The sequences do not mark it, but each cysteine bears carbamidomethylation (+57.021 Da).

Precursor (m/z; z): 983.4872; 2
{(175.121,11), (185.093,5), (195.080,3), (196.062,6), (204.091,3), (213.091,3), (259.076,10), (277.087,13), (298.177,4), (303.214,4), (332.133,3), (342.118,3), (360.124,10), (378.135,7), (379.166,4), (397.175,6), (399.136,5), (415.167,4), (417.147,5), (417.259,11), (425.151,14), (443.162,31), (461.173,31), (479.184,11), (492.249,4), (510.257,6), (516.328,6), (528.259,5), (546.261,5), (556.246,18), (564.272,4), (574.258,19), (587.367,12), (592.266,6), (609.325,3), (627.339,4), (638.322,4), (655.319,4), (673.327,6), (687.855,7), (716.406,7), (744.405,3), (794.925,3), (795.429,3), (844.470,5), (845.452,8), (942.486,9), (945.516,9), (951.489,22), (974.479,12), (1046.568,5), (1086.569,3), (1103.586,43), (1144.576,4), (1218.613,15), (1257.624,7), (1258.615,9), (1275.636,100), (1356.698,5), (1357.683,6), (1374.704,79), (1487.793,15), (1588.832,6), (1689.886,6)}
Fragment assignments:
175.12	y1
259.08	b2-H2O
277.09	b2
303.21	y2
360.12	b3-H2O
378.14	b3
417.26	y3
461.17	b4-H2O
479.18	b4
516.33	y4
564.27	a5
574.26	b5-H2O
587.37	y5
592.27	b5
627.34	b6-CH4SO
638.32	y12^2+
673.33	b6-H2O
687.86	y13^2+
716.41	y6
744.41	y14^2+
794.93	y15^2+
795.43	y15^2+ isotope
844.47	y7
845.45	y16^2+
945.52	y8
951.49	precursor-CH4SO^2+
974.48	precursor-H2O^2+
1046.57	y9
1086.57	y10-NH3
1103.59	y10
1218.61	y11
1257.62	y12-H2O
1258.62	y12-NH3
1275.64	y12
1356.70	y13-H2O
1357.68	y13-NH3
1374.70	y13
1487.79	y14
1588.83	y15
1689.89	y16
Rank 1: EM[+15.9949]TTIVGDGTTQEAVNKR
Probability correct: 0.99
Elemental formula: C79H136N24O32S
Calculated mass: 1964.9473 Da
Error: +6.4 ppm
Explained intensity: 78%
Cleavages seen: 16 of 17
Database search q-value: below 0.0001
Measured neutral mass: 1964.960 Da

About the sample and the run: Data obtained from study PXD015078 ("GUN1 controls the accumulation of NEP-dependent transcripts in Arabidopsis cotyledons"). The sample comes from Arabidopsis thaliana. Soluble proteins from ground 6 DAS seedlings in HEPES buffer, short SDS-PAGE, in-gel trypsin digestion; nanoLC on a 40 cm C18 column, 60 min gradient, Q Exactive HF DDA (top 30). Experimental condition: strain: Col-0; genotype: wild type; material: seedlings (cotyledons); treatment: lincomycin; time: 6 days after sowing; extract: soluble protein fraction. Protease: trypsin.